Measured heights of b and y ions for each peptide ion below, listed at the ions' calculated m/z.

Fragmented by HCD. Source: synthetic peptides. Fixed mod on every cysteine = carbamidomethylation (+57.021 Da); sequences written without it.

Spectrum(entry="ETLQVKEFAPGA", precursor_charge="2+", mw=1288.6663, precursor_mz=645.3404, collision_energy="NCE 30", mz_array=[147.076, 231.098, 244.129, 315.166, 344.182, 472.240, 571.309, 572.306, 719.372, 818.441, 828.446, 946.499, 975.515, 1046.552, 1059.583], intensity_array=[2, 4, 100, 7, 1, 7, 6, 1, 6, 6, 3, 4, 4, 15, 1], ion=["y2+", "b2+", "y3+", "y4+", "b3+", "b4+", "b5+", "b10++", "y7+", "y8+", "b7+", "y9+", "b8+", "b9+", "y10+"])

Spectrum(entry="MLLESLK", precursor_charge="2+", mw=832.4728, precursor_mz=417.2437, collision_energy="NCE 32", mz_array=[147.113, 245.132, 260.197, 347.229, 358.216, 476.271, 589.356, 702.440], intensity_array=[19, 17, 13, 35, 1, 23, 100, 53], ion=["y1+", "b2+", "y2+", "y3+", "b3+", "y4+", "y5+", "y6+"])

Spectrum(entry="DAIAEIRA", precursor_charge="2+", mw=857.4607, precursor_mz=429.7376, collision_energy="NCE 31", mz_array=[187.071, 246.156, 300.155, 359.240, 488.283, 559.320, 672.404], intensity_array=[17, 2, 5, 28, 33, 100, 27], ion=["b2+", "y2+", "b3+", "y3+", "y4+", "y5+", "y6+"])

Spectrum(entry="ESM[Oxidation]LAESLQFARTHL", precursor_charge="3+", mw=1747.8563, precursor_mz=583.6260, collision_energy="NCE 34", mz_array=[132.102, 217.082, 269.161, 299.177, 364.117, 370.208, 372.711, 436.741, 493.283, 526.310, 536.799, 597.347, 601.320, 636.838, 693.380, 744.415, 766.898, 872.474, 985.558, 1072.590, 1201.632, 1272.670], intensity_array=[15, 15, 25, 2, 20, 13, 7, 20, 20, 24, 45, 55, 49, 89, 36, 100, 4, 67, 13, 24, 9, 5], ion=["y1+", "b2+", "y2+", "y5++", "b3+", "y3+", "y6++", "y7++", "y8++", "y4+", "y9++", "y5+", "y10++", "y11++", "y12++", "y6+", "y13++", "y7+", "y8+", "y9+", "y10+", "y11+"])

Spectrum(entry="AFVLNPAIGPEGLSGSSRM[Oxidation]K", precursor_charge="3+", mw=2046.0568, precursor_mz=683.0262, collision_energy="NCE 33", mz_array=[147.113, 219.113, 318.181, 431.265, 469.740, 537.281, 545.308, 582.788, 611.298, 667.840, 681.335, 703.359, 751.885, 768.367, 808.907, 865.449, 881.451, 914.983, 938.472, 1164.568, 1221.589, 1334.673], intensity_array=[3, 100, 59, 3, 2, 2, 2, 10, 32, 30, 10, 9, 97, 23, 20, 10, 2, 7, 13, 17, 36, 10], ion=["y1+", "b2+", "b3+", "b4+", "y9++", "y4+", "b5+", "y11++", "y12++", "y13++", "y6+", "y14++", "y15++", "y7+", "y16++", "y17++", "y8+", "y18++", "y9+", "y11+", "y12+", "y13+"])

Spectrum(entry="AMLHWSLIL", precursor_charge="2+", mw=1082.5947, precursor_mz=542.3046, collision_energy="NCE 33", mz_array=[132.102, 203.085, 245.186, 453.228, 639.307, 726.339, 839.423, 952.507], intensity_array=[83, 4, 30, 51, 50, 87, 100, 17], ion=["y1+", "b2+", "y2+", "b4+", "b5+", "b6+", "b7+", "b8+"])

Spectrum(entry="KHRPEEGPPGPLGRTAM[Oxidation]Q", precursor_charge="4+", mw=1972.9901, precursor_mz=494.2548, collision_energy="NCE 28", mz_array=[147.076, 294.112, 311.163, 362.521, 417.714, 445.232, 466.241, 473.742, 503.608, 514.767, 537.290, 543.278, 560.969, 591.804, 609.981, 648.358, 679.319, 792.403, 834.422, 889.456, 946.477], intensity_array=[16, 3, 1, 1, 10, 11, 15, 1, 2, 2, 2, 100, 14, 2, 37, 1, 20, 7, 2, 1, 1], ion=["y1+", "y2+", "b8+++", "b10+++", "b7++", "y8++", "b8++", "y9++", "b14+++", "b9++", "b15+++", "b10++", "b16+++", "b11++", "b17+++", "b5+", "y6+", "y7+", "b7+", "y8+", "y9+"])

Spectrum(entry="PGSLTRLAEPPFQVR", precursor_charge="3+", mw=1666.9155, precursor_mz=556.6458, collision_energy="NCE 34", mz_array=[155.081, 175.119, 242.114, 306.677, 323.687, 363.219, 372.214, 398.737, 402.246, 463.259, 472.253, 511.785, 549.314, 606.846, 612.346, 646.367, 657.370, 713.912, 743.420, 757.428, 785.939, 796.468, 872.462, 925.510, 943.500, 1056.584], intensity_array=[10, 10, 5, 4, 7, 2, 22, 4, 3, 9, 1, 7, 7, 1, 3, 31, 8, 7, 37, 33, 100, 4, 3, 21, 4, 1], ion=["b2+", "y1+", "b3+", "b6++", "y5++", "b7++", "y6++", "b8++", "y3+", "b9++", "y8++", "b10++", "y4+", "y10++", "b6+", "y5+", "y11++", "y12++", "y6+", "y13++", "y14++", "b8+", "y7+", "b9+", "y8+", "y9+"])

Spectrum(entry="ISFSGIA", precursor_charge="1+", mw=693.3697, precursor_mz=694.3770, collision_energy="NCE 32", mz_array=[201.123, 203.139, 260.160, 347.193, 348.192, 435.224, 492.245, 494.261, 605.329], intensity_array=[55, 28, 7, 12, 14, 24, 100, 11, 14], ion=["b2+", "y2+", "y3+", "y4+", "b3+", "b4+", "b5+", "y5+", "b6+"])

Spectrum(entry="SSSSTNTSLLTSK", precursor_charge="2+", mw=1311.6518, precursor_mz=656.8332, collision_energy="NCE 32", mz_array=[147.113, 175.071, 234.145, 262.103, 335.193, 349.135, 432.245, 448.277, 450.183, 482.769, 526.285, 561.361, 564.226, 569.801, 613.317, 648.393, 665.274, 749.440, 863.483, 865.390, 964.531, 1051.563, 1138.595, 1225.627], intensity_array=[24, 82, 65, 9, 100, 4, 2, 54, 3, 3, 2, 25, 2, 2, 5, 56, 2, 61, 74, 1, 64, 47, 35, 2], ion=["y1+", "b2+", "y2+", "b3+", "y3+", "b4+", "y8++", "y4+", "b5+", "y9++", "y10++", "y5+", "b6+", "y11++", "y12++", "y6+", "b7+", "y7+", "y8+", "b9+", "y9+", "y10+", "y11+", "y12+"])

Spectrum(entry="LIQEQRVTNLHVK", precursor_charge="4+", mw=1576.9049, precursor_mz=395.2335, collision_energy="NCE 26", mz_array=[147.113, 227.175, 246.181, 365.552, 383.240, 451.253, 483.796, 488.948, 496.324, 547.825, 610.367, 612.335, 676.376, 711.415], intensity_array=[28, 28, 16, 12, 16, 30, 14, 23, 9, 37, 28, 100, 81, 16], ion=["y1+", "b2+", "y2+", "y9+++", "y3+", "y11+++", "y8++", "y12+++", "y4+", "y9++", "y5+", "b5+", "y11++", "y6+"])

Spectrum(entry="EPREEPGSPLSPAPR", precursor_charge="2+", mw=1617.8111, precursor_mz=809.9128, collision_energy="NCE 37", mz_array=[175.119, 272.172, 383.204, 440.262, 512.246, 527.294, 641.289, 696.865, 737.430, 745.392, 824.462, 881.484, 978.537, 1092.532, 1107.579, 1179.564, 1236.622, 1347.654], intensity_array=[5, 8, 4, 9, 10, 4, 4, 4, 10, 100, 3, 4, 39, 2, 5, 3, 9, 2], ion=["y1+", "y2+", "b3+", "y4+", "b4+", "y5+", "b5+", "y13++", "y7+", "y14++", "y8+", "y9+", "y10+", "b10+", "y11+", "b11+", "y12+", "b13+"])

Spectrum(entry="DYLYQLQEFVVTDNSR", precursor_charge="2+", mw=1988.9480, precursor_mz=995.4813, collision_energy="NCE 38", mz_array=[175.119, 262.151, 279.098, 376.194, 392.182, 491.221, 592.269, 691.337, 790.405, 937.474, 1066.516, 1194.575, 1307.659, 1435.718, 1598.781], intensity_array=[29, 7, 100, 72, 45, 13, 34, 35, 21, 24, 39, 35, 42, 9, 13], ion=["y1+", "y2+", "b2+", "y3+", "b3+", "y4+", "y5+", "y6+", "y7+", "y8+", "y9+", "y10+", "y11+", "y12+", "y13+"])

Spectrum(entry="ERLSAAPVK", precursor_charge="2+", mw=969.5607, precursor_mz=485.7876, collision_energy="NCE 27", mz_array=[147.113, 246.181, 286.151, 314.674, 343.234, 363.201, 399.235, 412.735, 414.271, 421.266, 557.304, 572.340, 628.341, 685.424, 725.394, 824.462], intensity_array=[50, 3, 3, 6, 28, 27, 2, 3, 3, 40, 6, 3, 100, 5, 2, 72], ion=["y1+", "y2+", "b2+", "b6++", "y3+", "b7++", "b3+", "b8++", "y4+", "y8++", "b5+", "y6+", "b6+", "y7+", "b7+", "b8+"])